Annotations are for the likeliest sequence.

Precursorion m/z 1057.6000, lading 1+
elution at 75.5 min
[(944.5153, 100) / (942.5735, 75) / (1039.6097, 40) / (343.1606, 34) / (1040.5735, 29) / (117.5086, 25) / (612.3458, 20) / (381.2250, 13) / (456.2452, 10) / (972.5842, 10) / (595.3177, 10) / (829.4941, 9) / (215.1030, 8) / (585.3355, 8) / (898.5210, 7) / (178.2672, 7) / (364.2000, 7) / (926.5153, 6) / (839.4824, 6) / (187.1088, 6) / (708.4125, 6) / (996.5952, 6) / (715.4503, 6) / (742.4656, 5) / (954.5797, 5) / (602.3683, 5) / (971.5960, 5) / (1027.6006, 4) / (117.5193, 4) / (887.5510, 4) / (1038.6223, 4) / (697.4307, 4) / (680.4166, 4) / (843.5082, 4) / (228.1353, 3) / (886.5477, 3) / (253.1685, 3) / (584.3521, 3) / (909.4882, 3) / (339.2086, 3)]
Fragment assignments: 187.1088 is a2 | 215.1030 is b2 | 228.1353 is internal VQ | 343.1606 is b3 | 456.2452 is b4 | 584.3521 is y5-H2O | 585.3355 is y5-NH3 | 595.3177 is b5-NH3 | 602.3683 is y5 | 612.3458 is b5 | 697.4307 is y6-H2O | 708.4125 is b6-NH3 | 715.4503 is y6 | 839.4824 is b7 | 843.5082 is y7 | 909.4882 is b8-NH3 | 926.5153 is b8 | 942.5735 is y8 | 1039.6097 is parent-H2O | 1040.5735 is parent-NH3
Peptide matches:
- DVQLRLNSI | 99%
Modified residues: none | Elemental formula: C45H80N14O15 | Error: -0.0 ppm | Measured neutral mass: 1056.593 Da

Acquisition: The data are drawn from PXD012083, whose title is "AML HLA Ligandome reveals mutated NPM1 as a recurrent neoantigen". Species sampled: Homo sapiens. The sample: clinical group: acute myeloid leukemia; extract: HLA-bound peptides (immunoprecipitation). The analysis was done without digesting the sample with a protease. Fragmentation technique: HCD.